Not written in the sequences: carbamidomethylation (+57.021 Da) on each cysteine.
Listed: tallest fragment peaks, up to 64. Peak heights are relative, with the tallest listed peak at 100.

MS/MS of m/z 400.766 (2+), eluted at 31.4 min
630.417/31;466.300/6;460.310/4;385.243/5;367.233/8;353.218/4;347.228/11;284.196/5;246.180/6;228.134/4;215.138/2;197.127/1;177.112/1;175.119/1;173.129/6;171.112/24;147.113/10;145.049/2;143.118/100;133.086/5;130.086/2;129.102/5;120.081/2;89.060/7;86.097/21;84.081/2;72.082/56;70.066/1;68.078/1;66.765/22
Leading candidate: AVGLITVK 99%
Protein: Inosine-5'-monophosphate dehydrogenase (guaB, A0A0H3C768)
Residues: 190-197
Neutral mass: 799.517 Da
Identified fragments:
72.082  Imm-V
84.081  Imm-K-NH3
86.097  Imm-L/I
129.102  y1-H2O
130.086  y1-NH3
143.118  a2
147.113  y1
171.112  b2
197.127  int(IT-H2O)
215.138  int(IT)
228.134  b3
246.180  y2
284.196  int(GLI)
347.228  y3
385.243  int(GLIT)
460.310  y4
630.417  y6

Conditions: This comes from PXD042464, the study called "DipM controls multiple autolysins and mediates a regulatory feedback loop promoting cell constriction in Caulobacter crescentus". Material from Caulobacter vibrioides was analysed. Sample conditions: strain: NA1000 derivative; material: cells; extract: anti-FLAG co-immunoprecipitation after formaldehyde crosslinking. The digest was prepared with trypsin. MS/MS on Q Exactive Plus, fragmentation by HCD.